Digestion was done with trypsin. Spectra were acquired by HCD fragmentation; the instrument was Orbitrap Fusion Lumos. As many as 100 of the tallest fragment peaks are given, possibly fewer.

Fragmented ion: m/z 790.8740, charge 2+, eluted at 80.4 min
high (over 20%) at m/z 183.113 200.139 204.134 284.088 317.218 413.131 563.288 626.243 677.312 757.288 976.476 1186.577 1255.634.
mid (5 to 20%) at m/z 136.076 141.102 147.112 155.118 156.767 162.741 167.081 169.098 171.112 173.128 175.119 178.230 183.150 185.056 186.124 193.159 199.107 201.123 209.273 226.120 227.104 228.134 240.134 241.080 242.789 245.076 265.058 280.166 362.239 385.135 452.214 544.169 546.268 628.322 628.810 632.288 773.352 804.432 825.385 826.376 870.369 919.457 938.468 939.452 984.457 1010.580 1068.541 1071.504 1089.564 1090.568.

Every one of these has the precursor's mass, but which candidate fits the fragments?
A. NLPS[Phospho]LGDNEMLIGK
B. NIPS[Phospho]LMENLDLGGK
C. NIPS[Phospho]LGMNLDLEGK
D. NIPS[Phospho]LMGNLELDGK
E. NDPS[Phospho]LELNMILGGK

A fits best. Matched b and y ions stand at 9 for A, 6 for B, 7 for C, 6 for D and 2 for E.

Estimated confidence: confident, 99%
Matched peaks:
m/z 147.112: y1+
m/z 204.134: y2+
m/z 317.218: y3+
m/z 804.432: y7+
m/z 919.457: y8+
m/z 976.476: y9+
m/z 1089.564: y10+
m/z 677.312: y12++
m/z 228.134: b2+
m/z 186.124: y2-H2O+
m/z 1255.634: y12-H3PO4+
m/z 628.322: y12-H3PO4++
m/z 200.139: a2+
m/z 1090.568: y10+ 13C